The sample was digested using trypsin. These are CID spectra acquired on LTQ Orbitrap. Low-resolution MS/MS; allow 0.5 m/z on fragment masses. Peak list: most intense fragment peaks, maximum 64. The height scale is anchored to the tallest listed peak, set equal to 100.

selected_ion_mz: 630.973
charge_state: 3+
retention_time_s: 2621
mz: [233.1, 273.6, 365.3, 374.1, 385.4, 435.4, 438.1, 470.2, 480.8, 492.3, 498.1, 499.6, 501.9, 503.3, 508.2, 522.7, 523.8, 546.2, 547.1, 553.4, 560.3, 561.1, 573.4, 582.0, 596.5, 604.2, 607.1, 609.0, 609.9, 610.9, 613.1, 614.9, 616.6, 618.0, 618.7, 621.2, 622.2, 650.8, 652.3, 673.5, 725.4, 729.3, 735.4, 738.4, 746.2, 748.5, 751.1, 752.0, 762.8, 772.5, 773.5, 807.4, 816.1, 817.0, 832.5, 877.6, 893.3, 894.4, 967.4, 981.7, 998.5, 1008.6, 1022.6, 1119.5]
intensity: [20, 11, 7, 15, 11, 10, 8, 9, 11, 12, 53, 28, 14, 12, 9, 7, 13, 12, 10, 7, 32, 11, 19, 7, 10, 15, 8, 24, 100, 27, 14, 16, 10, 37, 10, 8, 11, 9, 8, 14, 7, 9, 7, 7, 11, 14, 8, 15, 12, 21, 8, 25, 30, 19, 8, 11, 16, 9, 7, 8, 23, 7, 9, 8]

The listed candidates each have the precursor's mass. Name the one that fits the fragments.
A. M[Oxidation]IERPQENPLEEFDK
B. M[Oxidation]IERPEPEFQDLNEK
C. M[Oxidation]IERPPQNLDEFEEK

Best fit: B
The counts of b and y ions that match are 9 for A, 18 for B and 5 for C.

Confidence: very strong, 99%
Peak assignments:
| m/z | ion |
|---|---|
| 233.1 | a2 |
| 273.6 | b4^2+ |
| 435.4 | b7^2+ |
| 499.6 | b8^2+ |
| 503.3 | y4 |
| 546.2 | b4 |
| 560.3 | y9^2+ |
| 573.4 | b9^2+ |
| 582.0 | y14^3+ |
| 618.0 | y5 |
| 673.5 | y11^2+ |
| 729.3 | y6-17 |
| 746.2 | y6 |
| 772.5 | b6 |
| 773.5 | b6 isotope |
| 816.1 | y13^2+ |
| 893.3 | y7 |
| 894.4 | y7 isotope |
| 998.5 | b8 |
| 1022.6 | y8 |
| 1119.5 | y9 |